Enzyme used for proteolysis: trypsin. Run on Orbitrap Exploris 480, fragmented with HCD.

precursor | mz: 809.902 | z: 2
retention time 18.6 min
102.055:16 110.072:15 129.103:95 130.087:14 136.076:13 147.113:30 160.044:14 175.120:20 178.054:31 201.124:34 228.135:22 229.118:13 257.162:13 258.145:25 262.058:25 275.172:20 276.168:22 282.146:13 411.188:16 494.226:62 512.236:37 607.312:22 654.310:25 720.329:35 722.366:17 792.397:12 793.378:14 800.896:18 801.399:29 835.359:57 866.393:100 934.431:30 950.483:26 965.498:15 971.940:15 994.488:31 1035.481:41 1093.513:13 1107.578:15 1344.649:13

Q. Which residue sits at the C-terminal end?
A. K, that is, lysine.

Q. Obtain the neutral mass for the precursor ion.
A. In daltons, 1617.789, from (m/z − 1.00728) × 2.

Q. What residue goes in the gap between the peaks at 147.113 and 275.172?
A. With a residue mass of 128.059, glutamine (Q) matches the gap of 128.059.

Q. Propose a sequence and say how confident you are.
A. [Gln->pyro-Glu]-QGLETLKPDYSEQK
Conf.: firm, 99%
Alternatives: none in contention

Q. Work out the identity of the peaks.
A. y1 (147.113) | y2 (275.172) | y5 (654.310) | y7 (866.393) | y8 (994.488) | y9 (1107.578) | b3 (282.146) | b4 (411.188) | b5 (512.236) | b9 (965.498) | b12 (1344.649) | y1-H2O (129.103) | y1-NH3 (130.087) | y2-H2O (257.162) | y2-NH3 (258.145) | b5-H2O (494.226) | b6-H2O (607.312) | parent-H2O++ (800.896) | parent-NH3++ (801.399) | immonium E (102.055) | immonium Y (136.076)

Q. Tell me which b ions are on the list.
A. b3, b4, b5, b9 and b12.

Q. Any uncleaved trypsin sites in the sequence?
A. Zero.

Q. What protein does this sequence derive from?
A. FMR1-interacting protein NUFIP2 (Nufip2, Q5F2E7), residues 256 to 269.

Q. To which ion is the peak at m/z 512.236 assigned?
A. The ion observed at m/z 512.236 is b5. It represents the first 5 residues (QGLET), charge 1+.